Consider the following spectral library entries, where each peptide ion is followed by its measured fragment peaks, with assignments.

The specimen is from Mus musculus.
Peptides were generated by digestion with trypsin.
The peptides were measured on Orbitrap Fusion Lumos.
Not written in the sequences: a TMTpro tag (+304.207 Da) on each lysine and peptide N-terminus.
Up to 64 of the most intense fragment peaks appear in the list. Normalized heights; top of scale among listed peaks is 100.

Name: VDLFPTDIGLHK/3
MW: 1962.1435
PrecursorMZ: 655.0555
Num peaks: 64
110.0708 34 imm. H
120.0802 24 imm. F
136.0754 3
156.0763 4
171.1123 3 int(IG)
175.1183 7
181.0964 3
201.1225 3 int(DL-CO)
229.1176 3 int(DL)
230.1694 16
251.1499 3 int(LH)
270.1076 3
286.1386 5 int(DIG)
296.1230 11 int(PTD-H2O)
305.2134 21 whole tag
308.1704 3 int(GLH)
314.1336 22 int(PTD)
319.1937 4
362.2266 5
376.2871 6 a1
388.2863 17
399.2218 3 int(DIGL)
404.2819 18 b1
420.2411 7
434.2579 4
449.3032 4
451.3184 78 y1
470.2409 4
484.2385 5 int(PTDIG)
501.7617 3
505.3322 3
519.3082 41 b2
548.3718 4
562.3872 4
564.4024 3
588.3768 100 y2
604.4007 3 a3
606.3789 4
632.3920 48 b3
677.4122 4
701.4608 12 y3
751.4645 15 a4
752.3914 3
757.4188 3
758.4822 34 y4
766.4296 3
779.4594 83 b4
796.4851 4
816.4852 3
871.5655 19 y5
889.4714 4
890.4775 15
909.4305 4
939.4725 4
986.5982 5 y6
1087.6429 3 y7
1092.5841 23 b7
1184.6919 21 y8
1205.6748 4 b8
1262.6877 7 b9
1309.7180 26
1331.7620 3 y9
1376.7744 6
1946.1310 5
Chance of being right: 99%